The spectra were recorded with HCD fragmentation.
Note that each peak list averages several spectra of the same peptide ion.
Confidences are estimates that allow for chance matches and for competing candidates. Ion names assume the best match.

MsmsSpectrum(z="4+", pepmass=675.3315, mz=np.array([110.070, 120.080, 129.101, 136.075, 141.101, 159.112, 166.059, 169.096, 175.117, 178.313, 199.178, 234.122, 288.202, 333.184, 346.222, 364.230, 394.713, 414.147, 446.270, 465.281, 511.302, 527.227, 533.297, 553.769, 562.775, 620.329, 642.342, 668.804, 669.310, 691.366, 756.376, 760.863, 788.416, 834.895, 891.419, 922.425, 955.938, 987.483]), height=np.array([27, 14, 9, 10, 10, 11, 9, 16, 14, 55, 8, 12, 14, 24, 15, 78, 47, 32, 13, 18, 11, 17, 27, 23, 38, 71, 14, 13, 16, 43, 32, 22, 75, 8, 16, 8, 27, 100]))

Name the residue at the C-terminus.
Arginine [R].

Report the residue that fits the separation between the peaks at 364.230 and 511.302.
The residue matching the gap of 147.072 is phenylalanine (F), residue mass 147.068.

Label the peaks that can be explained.
imm(H): 110.07
imm(F): 120.08
internal PA-CO: 141.10
internal PA: 169.10
y1: 175.12
y3: 333.18
b3-H2O: 346.22
b3: 364.23
y8++: 394.71
y4: 446.27
b4: 511.30
y5: 533.30
y6: 620.33
b5: 642.34
b13++: 668.80
b13++ M+1: 669.31
y7: 691.37
b7: 756.38
b15++: 760.86
y8: 788.42
b17++: 891.42
y18++: 922.43
b18++: 955.94

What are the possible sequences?
IHLFMGGVGN[Deamidated]DGHIAFNEPASSLASR - very high

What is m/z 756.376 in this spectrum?
That's b7 at m/z 756.376, in other words the first 7 residues (IHLFMGG), charge 1+.